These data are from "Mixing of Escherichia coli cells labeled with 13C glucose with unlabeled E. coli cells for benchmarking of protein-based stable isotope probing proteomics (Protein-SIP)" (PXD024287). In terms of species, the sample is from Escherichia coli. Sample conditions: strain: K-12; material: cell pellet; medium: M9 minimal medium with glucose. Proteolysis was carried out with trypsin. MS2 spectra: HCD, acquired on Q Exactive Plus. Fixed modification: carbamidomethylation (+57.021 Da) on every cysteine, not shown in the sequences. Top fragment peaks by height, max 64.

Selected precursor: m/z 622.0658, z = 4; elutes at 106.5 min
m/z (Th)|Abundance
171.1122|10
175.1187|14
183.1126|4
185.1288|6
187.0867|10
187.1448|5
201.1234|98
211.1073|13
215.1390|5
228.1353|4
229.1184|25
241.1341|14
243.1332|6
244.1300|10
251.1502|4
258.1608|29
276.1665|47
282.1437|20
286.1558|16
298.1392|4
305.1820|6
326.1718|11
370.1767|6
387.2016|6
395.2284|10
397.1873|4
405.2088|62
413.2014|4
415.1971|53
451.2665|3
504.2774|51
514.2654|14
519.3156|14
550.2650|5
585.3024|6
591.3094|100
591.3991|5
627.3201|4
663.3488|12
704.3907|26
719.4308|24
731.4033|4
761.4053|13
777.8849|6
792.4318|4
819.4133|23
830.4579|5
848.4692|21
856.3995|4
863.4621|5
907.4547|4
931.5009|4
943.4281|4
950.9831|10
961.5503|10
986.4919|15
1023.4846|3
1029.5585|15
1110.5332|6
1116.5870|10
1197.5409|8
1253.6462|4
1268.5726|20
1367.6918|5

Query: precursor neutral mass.
2484.234 Da = 4 × (m/z − 1.00728).

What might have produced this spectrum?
{"DLWVASSCSLLHSPIDLSVETR": "firm"}

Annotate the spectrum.
175.1187 -> y1, 276.1665 -> y2, 405.2088 -> y3, 504.2774 -> y4, 591.3094 -> y5, 704.3907 -> y6, 819.4133 -> y7, 1029.5585 -> y9, 1116.5870 -> y10, 1253.6462 -> y11, 907.4547 -> y16++, 950.9831 -> y17++, 986.4919 -> y18++, 229.1184 -> b2, 415.1971 -> b3, 514.2654 -> b4, 585.3024 -> b5, 244.1300 -> y4-NH3++, 731.4033 -> y13-H2O++, 211.1073 -> b2-H2O, 397.1873 -> b3-H2O, 201.1234 -> a2, 387.2016 -> a3, 171.1122 -> int. VA, 251.1502 -> int. LH, 258.1608 -> int. WV-CO, 286.1558 -> int. WV, 326.1718 -> int. PID, 413.2014 -> int. SPID, 451.2665 -> int. SLLH

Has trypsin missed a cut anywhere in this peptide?
There are none.

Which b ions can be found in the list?
b2, b3, b4 and b5.

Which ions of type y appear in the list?
y1, y2, y3, y4, y5, y6, y7, y9, y10, y11, y16, y17 and y18.